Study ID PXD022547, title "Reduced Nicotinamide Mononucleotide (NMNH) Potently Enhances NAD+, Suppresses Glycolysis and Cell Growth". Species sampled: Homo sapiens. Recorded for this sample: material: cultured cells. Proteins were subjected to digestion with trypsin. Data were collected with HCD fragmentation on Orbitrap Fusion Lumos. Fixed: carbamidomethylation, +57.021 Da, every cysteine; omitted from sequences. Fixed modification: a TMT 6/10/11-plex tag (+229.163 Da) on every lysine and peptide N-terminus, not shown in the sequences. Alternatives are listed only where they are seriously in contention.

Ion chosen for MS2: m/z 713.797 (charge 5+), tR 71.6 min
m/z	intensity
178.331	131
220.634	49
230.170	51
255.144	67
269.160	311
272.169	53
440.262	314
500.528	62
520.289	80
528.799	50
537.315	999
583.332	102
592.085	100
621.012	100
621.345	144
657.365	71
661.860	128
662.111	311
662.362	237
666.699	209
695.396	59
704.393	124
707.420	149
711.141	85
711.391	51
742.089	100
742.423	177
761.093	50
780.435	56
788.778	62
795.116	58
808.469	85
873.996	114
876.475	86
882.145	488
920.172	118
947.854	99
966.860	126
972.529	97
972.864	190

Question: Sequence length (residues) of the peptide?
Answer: Number of residues: 28.

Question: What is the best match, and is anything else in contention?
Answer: VYEGERPLTKDNHLLGTFDLTGIPPAPR 99%

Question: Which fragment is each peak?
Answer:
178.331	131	?
220.634	49	y4^2+
230.170	51	whole tag
255.144	67	y2-NH3
269.160	311	y5^2+
272.169	53	y2
440.262	314	y4
500.528	62	?
520.289	80	y5-NH3
528.799	50	?
537.315	999	y5
583.332	102	?
592.085	100	?
621.012	100	b12^3+
621.345	144	b3
657.365	71	?
661.860	128	?
662.111	311	?
662.362	237	y13-H2O^2+
666.699	209	b13^3+
695.396	59	?
704.393	124	b14^3+
707.420	149	y7
711.141	85	?
711.391	51	?
742.089	100	b15^3+
742.423	177	b15^3+ M+1
761.093	50	b16^3+
780.435	56	?
788.778	62	?
795.116	58	?
808.469	85	y8
873.996	114	b11^2+
876.475	86	?
882.145	488	b19^3+
920.172	118	?
947.854	99	?
966.860	126	?
972.529	97	b22^3+
972.864	190	b22^3+ M+1

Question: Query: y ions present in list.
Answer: y2, y4, y5, y7 and y8.

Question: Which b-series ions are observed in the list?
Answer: b3, b11, b12, b13, b14, b15, b16, b19 and b22.

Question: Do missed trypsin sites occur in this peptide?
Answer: Yes, 1: after K10.